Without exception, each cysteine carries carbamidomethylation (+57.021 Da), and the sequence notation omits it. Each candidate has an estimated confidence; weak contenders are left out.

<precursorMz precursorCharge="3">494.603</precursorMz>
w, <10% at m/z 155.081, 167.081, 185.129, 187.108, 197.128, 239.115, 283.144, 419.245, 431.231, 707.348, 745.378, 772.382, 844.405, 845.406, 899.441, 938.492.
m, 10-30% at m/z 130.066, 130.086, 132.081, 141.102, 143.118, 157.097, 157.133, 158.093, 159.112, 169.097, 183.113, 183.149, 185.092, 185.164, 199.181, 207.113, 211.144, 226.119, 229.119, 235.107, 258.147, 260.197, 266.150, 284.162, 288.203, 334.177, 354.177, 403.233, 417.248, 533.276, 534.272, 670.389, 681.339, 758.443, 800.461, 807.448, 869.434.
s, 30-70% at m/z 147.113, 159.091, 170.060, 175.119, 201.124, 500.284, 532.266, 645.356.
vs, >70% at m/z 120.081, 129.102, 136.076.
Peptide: LPSVFMHGLPGAQK (0.99)
Elemental formula: C68H108N18O17S
Calculated mass: 1480.7861 Da
Neutral mass: 1480.787 Da
Fragment assignments: 147.113 y1 | 403.233 y4 | 500.284 y5 | 670.389 y7 | 807.448 y8 | 938.492 y9 | 211.144 b2 | 869.434 b8 | 129.102 y1-H2O | 130.086 y1-NH3 | 258.147 y2-NH3 | 183.149 a2 | 226.119 int PGA | 266.150 int PSV-H2O | 284.162 int PSV | 334.177 int SVF | 354.177 int PGAQ | 431.231 int PSVF | 120.081 imm F

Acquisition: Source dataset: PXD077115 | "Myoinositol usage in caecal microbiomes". organism=Gallus gallus. Sample conditions: material: enrichment culture cell pellet from caecal digesta; treatment: 13C-labelled myo-inositol, 1 mM; dose: 1 mM; time: 8 hour incubation; medium: anaerobic minimal medium, 39 °C. The digest was prepared with trypsin. The spectra come from Q Exactive HF, and fragmentation was by HCD.